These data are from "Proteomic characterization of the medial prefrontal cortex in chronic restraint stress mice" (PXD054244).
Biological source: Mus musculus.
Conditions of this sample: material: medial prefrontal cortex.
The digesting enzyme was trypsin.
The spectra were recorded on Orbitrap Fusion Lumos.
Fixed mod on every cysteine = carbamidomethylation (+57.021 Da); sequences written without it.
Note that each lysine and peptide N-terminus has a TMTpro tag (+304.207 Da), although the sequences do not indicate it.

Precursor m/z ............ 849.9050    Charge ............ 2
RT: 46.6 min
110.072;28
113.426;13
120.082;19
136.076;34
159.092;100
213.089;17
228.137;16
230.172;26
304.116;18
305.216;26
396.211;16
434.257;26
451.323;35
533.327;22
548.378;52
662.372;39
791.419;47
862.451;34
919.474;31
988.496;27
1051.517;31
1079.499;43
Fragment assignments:
159.092,Imm-W
304.116,y3-NH3
305.216,cleaved tag
434.257,b1
533.327,b2
662.372,b3
791.419,b4
862.451,b5
919.474,b6
1079.499,b7
Assignment: EVEEAGCWLNTS (99%)
Precursor error: +3.7 ppm | Explained intensity: 55% | Cleavages seen: 7 of 11 | From protein: Josephin-2 (Josd2, Q9CR30) | Taxon: Mus musculus | Residues the ladder does not order: W8-S12